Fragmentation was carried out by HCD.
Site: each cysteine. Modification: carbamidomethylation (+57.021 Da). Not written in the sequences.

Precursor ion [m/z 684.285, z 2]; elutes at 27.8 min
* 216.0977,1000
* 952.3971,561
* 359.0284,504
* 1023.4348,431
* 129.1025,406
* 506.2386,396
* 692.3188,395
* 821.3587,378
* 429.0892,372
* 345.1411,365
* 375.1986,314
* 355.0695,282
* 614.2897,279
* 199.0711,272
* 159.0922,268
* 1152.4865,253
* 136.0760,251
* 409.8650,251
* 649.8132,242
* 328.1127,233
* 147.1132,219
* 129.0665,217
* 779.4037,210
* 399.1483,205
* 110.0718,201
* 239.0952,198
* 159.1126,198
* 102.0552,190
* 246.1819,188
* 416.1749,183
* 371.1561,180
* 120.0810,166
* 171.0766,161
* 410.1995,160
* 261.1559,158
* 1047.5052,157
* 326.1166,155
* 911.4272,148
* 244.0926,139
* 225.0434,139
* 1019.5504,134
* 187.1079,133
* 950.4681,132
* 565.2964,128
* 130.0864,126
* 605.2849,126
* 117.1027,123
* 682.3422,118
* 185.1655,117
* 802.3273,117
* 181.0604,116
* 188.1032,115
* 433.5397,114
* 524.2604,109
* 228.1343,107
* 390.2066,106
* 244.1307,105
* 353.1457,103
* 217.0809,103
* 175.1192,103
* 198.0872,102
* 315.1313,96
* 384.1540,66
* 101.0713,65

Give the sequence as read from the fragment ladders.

A neutral mass of 1366.555 Da follows from the precursor at m/z 684.285 with charge 2+.

Series: y; read from: C-terminus; start: water plus a proton (19.018):
y1 147.1132: +128.0954 = K
y2 261.1559: +114.0427 = N
y3 375.1986: +114.0427 = N
y4 506.2386: +131.0400 = M
y5 692.3188: +186.0802 = W
y6 821.3587: +129.0399 = E
y7 952.3971: +131.0384 = M
y8 1023.4348: +71.0377 = A
y9 1152.4865: +129.0517 = E
Remaining mass between the last y ion and MH+: 215.08 = a gap that fits N + T, or Q + S (order open)

With a proton (1.007) as the starting point, the b ladder from the N-terminus reads:
b2 216.0977: +215.0904 = a gap that fits N + T, or Q + S (order open)
b3 345.1411: +129.0434 = E
b4 416.1749: +71.0338 = A

Together the steps give {215.0904}EAMEWMNNK, with each open stretch written as its mass.

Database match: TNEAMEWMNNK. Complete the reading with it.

215.0904 Da is TN, whose residues add up to 215.091.
Calculated mass 1366.565 Da; observed 1366.555 Da.

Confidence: 90%
Peak identities:
Imm-E	102.06
y1-H2O+	129.10
y1-NH3+	130.09
y1+	147.11
Imm-W	159.09
a2+	188.10
b2-H2O+	198.09
b2-NH3+	199.07
b2+	216.10
internal NE	244.09
y2-NH3+	244.13
y2+	261.16
internal NEA	315.13
b3-NH3+	328.11
b3+	345.14
y3+	375.20
b4-NH3+	399.15
b4+	416.17
y4+	506.24
y5+	692.32
y6+	821.36
y7+	952.40
y8+	1023.43
y9+	1152.49